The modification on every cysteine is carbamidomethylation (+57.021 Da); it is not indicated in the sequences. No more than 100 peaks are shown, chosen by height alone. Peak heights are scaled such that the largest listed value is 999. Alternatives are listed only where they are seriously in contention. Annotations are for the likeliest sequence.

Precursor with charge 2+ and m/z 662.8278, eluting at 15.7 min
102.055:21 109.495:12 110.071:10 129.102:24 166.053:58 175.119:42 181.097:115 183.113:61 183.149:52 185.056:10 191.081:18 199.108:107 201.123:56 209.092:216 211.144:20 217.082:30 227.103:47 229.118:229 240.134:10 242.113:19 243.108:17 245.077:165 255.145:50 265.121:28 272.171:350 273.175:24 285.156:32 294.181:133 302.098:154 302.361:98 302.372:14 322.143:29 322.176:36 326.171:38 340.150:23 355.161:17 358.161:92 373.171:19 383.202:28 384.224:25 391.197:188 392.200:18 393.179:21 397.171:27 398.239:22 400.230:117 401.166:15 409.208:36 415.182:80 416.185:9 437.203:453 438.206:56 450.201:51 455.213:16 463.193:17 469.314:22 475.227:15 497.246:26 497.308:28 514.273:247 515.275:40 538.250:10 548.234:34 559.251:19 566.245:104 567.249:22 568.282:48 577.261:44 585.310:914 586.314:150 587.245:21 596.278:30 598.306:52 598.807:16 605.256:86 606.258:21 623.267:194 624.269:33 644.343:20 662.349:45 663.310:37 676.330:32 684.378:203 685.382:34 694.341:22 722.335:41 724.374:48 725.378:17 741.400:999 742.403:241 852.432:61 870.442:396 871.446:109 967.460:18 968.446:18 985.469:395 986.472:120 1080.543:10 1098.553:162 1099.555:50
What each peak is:
175.119,y1
272.171,y2
400.230,y3
514.273,y4
585.310,y5
684.378,y6
741.400,y7
870.442,y8
985.469,y9
1098.553,y10
598.306,y11^2+
227.103,b2
455.213,b4
255.145,y2-NH3
383.202,y3-NH3
497.246,y4-NH3
568.282,y5-NH3
724.374,y7-NH3
852.432,y8-H2O
967.460,y9-H2O
968.446,y9-NH3
1080.543,y10-H2O
209.092,b2-H2O
322.176,b3-H2O
437.203,b4-H2O
566.245,b5-H2O
623.267,b6-H2O
722.335,b7-H2O
102.055,a1
199.108,a2
183.149,internal PL-CO
201.123,internal LD-CO
211.144,internal PL
217.082,internal DE-CO
229.118,internal LD
243.108,internal NQ
245.077,internal DE
285.156,internal VAN
302.098,internal DEG
326.171,internal PLD
340.150,internal LDE-H2O
358.161,internal LDE
401.166,internal DEGV
415.182,internal LDEG
273.175,y2 isotope
416.185,internal LDEG isotope
438.206,b4-H2O isotope
515.275,y4 isotope
567.249,b5-H2O isotope
586.314,y5 isotope
598.807,y11^2+ isotope
624.269,b6-H2O isotope
685.382,y6 isotope
725.378,y7-NH3 isotope
742.403,y7 isotope
871.446,y8 isotope
986.472,y9 isotope
1099.555,y10 isotope
Proposed peptide: EPLDEGVANQPR (0.99)
PTMs: none | Calculated monoisotopic mass: 1323.6419 Da | Intensity explained: 82% | Backbone bonds with an ion: 11 of 11 | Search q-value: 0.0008

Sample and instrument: The sample analysed here came from Legionella pneumophila. The protein sample was treated with trypsin for digestion. Spectra from Q Exactive, fragmentation method HCD.